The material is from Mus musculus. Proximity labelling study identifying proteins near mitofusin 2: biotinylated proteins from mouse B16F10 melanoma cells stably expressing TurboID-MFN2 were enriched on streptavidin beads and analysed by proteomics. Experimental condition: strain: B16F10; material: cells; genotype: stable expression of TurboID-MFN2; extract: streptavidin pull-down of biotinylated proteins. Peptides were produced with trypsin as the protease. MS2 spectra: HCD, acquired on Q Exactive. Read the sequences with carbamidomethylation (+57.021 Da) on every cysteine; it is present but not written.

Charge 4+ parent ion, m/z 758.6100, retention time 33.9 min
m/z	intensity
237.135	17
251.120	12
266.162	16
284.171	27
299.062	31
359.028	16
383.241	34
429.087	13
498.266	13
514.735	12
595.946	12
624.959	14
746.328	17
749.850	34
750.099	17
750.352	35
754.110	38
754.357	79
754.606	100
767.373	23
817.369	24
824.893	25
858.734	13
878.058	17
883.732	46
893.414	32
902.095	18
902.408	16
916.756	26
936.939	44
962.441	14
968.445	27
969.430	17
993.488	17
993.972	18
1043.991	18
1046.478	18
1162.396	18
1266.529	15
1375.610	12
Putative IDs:
- KAEESNSAQTLSHDGGFFNRLEDDVHK - 0.99
Formula: C128H195N39O47
Theoretical neutral mass: 3030.4068 Da
Mass error: +1.4 ppm
Intensity explained: 78%
Backbone bonds with an ion: 14 of 26
Source protein: G kinase-anchoring protein 1 (Gkap1, Q9JMB0)
Peaks accounted for: {"237.135": "int. VH", "266.162": "y2-H2O", "284.171": "y2", "383.241": "y3", "498.266": "y4", "514.735": "b10-H2O 2+", "595.946": "y15 3+", "624.959": "y16 3+", "746.328": "b7", "749.850": "b14 2+", "750.352": "b14 2+ isotope", "754.110": "precursor-H2O 4+", "754.357": "precursor-NH3 4+", "754.606": "precursor-NH3 4+ isotope", "767.373": "y13 2+", "817.369": "b8", "824.893": "y14 2+", "858.734": "y23 3+", "883.732": "b24 3+", "893.414": "y15 2+", "916.756": "b25 3+", "936.939": "y16 2+", "962.441": "b26 3+", "968.445": "y26 3+", "993.488": "y17 2+", "1043.991": "y18 2+", "1046.478": "b10"}